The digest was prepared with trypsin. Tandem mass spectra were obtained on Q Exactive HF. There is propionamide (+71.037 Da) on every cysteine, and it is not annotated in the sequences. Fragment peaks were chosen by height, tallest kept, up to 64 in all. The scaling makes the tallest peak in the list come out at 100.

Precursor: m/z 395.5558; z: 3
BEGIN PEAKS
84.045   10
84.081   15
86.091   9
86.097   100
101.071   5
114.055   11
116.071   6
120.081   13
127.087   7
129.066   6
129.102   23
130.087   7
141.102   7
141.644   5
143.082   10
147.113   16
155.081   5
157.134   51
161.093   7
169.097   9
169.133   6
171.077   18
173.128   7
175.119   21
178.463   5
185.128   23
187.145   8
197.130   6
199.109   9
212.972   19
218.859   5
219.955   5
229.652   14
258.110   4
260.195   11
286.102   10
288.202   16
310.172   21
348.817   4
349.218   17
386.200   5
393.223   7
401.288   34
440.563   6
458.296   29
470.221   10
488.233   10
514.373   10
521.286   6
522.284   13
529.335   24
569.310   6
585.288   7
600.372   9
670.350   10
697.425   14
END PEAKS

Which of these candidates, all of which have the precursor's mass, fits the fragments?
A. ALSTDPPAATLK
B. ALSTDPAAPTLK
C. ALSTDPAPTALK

Which one? B, ALSTDPAAPTLK. The b and y ion matches total 8 for A, 11 for B and 9 for C.

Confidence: confident, 99%
Fragment matches: 147.113: y1, 260.195: y2, 458.296: y4, 229.652: y4^2, 529.335: y5, 600.372: y6, 697.425: y7, 349.218: y7^2, 185.128: b2, 488.233: b5, 585.288: b6, 129.102: y1-18, 130.087: y1-17, 470.221: b5-18, 157.134: a2, 141.102: int. PA-28, 143.082: int. AA, 169.097: int. PA, 199.109: int. PT, 84.081: immonium K-17, 86.097: immonium L/I